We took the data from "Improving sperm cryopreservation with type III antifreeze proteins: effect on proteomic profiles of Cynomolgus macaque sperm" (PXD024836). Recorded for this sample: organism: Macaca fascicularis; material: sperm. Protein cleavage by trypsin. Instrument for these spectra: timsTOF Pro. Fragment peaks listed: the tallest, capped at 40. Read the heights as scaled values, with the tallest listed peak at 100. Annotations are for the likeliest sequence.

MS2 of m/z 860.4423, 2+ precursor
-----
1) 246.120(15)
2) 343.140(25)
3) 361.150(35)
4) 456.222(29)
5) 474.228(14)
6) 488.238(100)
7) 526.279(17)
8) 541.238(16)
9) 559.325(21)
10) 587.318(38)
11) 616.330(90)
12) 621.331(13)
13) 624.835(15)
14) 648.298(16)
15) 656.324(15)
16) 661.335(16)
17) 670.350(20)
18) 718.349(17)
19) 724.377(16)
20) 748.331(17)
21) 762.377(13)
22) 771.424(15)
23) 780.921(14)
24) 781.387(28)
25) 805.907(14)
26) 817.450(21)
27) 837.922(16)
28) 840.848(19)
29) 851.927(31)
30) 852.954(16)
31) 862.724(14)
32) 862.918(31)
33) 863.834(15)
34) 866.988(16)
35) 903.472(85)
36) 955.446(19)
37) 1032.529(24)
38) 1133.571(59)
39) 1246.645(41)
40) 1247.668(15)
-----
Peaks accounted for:
488.238: y4
616.330: y5
903.472: y8
1133.571: y10
1246.645: y11
587.318: b5
361.150: b3
851.927: parent-17^2
456.222: b4-18
343.140: b3-18
1032.529: y9
670.350: b6-18
771.424: y14-18^2
246.120: a2
474.228: b4
Suggested sequence: C(cam)ISLLTESSLKPTDR (very high, 99%)
Molecular formula: C72H126N20O26S
Monoisotopic mass: 1718.8873 Da